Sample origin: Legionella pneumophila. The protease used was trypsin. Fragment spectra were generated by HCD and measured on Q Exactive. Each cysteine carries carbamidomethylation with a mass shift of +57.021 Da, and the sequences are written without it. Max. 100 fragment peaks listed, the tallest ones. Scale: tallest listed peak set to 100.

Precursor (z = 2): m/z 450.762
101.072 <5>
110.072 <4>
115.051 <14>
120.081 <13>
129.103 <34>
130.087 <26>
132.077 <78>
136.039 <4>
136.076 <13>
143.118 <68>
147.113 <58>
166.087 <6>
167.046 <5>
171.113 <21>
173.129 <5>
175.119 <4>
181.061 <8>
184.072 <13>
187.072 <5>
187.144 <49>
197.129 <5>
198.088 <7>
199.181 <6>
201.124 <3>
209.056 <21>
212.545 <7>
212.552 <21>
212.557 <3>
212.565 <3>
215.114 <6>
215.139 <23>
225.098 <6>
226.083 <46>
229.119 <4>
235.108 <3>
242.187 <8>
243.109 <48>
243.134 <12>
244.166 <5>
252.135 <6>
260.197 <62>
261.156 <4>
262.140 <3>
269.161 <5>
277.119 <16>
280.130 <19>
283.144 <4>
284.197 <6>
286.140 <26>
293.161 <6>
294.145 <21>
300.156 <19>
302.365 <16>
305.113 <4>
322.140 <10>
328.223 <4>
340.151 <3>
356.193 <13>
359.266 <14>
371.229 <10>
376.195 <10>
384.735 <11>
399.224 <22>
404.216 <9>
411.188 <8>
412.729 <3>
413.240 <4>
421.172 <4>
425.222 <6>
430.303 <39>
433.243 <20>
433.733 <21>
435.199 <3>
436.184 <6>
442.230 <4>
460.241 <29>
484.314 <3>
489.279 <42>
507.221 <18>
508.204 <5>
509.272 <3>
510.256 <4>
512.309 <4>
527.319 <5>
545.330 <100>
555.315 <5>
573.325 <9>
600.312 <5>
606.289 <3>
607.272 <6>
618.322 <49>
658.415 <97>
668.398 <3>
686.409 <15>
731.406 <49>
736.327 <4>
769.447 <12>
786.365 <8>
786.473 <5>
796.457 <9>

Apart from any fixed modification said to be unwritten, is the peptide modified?
Negative.

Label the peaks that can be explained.
- y1, 147.11
- y2, 260.20
- y3, 359.27
- y4, 430.30
- y5, 545.33
- y6, 658.42
- y7, 786.47
- b2, 243.11
- b3, 356.19
- y1-H2O, 129.10
- y1-NH3, 130.09
- y2-H2O, 242.19
- y5-H2O, 527.32
- y7-NH3, 769.45
- y7-H2O++, 384.74
- b2-H2O, 225.10
- b2-NH3, 226.08
- a2, 215.11
- int. AVL, 284.20
- int. DAV, 286.14
- int. LDA, 300.16
- int. LDAV, 399.22
- imm(Q), 101.07

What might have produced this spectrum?
NQLDAVLK, 0.99

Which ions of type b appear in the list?
b2 and b3.

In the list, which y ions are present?
y1, y2, y3, y4, y5, y6 and y7.

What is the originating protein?
MCE family protein (I8Y58_001054, A0AAN5KQ56), residues 142 to 149 (other genes whose proteins hold it: 4).

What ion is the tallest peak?
The peak at m/z 545.330 comes from y5, that is, the last 5 residues (DAVLK), charge 1+.